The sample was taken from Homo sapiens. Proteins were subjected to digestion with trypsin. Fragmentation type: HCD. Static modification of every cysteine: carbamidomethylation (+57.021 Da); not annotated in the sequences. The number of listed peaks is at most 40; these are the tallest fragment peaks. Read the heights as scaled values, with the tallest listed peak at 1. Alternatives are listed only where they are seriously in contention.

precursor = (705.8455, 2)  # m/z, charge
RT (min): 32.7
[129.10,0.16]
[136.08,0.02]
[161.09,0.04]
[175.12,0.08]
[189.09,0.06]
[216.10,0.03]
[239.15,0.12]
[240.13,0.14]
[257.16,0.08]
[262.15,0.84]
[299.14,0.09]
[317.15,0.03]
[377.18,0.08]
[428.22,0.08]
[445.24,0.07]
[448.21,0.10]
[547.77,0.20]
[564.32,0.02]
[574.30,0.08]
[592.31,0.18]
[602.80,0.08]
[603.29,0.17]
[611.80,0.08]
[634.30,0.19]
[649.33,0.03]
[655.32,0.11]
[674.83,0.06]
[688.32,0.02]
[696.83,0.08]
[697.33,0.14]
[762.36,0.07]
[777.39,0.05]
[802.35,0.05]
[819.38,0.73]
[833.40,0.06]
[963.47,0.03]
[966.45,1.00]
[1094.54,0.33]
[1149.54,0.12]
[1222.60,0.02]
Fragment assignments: 161.09 a2, 175.12 y1, 189.09 b2, 216.10 internal SQ, 257.16 internal QK, 262.15 y2, 299.14 b3-H2O, 317.15 b3, 377.18 y3, 428.22 b4-NH3, 445.24 b4, 448.21 y4, 547.77 y9++, 564.32 a5, 574.30 b5-H2O, 592.31 b5, 602.80 y10-H2O++, 603.29 y10-NH3++, 611.80 y10++, 634.30 y5, 649.33 b6, 655.32 y11++, 696.83 precursor-H2O++, 697.33 precursor-NH3++, 762.36 y6, 777.39 b7, 802.35 y7-NH3, 819.38 y7, 963.47 b8, 966.45 y8, 1094.54 y9, 1149.54 b10, 1222.60 y10
Candidate peptides:
1. TSQKFGQWADSR - 0.99
PTMs: none; Chemical formula: C61H91N19O20; Theoretical neutral mass: 1409.6688 Da